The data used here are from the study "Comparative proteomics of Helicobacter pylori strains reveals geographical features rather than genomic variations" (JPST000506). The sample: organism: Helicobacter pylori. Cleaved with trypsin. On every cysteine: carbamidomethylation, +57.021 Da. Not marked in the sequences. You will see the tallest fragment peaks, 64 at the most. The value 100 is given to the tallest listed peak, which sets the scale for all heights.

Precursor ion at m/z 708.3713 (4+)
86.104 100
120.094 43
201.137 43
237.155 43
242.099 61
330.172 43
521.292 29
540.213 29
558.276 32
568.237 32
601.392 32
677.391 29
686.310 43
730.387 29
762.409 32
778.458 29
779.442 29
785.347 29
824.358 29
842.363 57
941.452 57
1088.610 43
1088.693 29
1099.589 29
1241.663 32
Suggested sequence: EHYQQVGVVITDLEMPVISGFEVLK
Match confidence: good
PTMs: none
Monoisotopic mass: 2829.4623 Da
Mass error: -2.2 ppm
Matched intensity: 35%
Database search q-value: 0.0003
Precursor neutral mass: 2829.456 Da
Stretches of unproven order: E1-Q5, V9-M15, P16-I18, S19-K25
Peak annotations: 540.21 b4-18, 686.31 b5, 762.41 y7-17, 779.44 y7, 785.35 b6, 824.36 b7-18, 842.36 b7, 941.45 b8, 1088.61 y10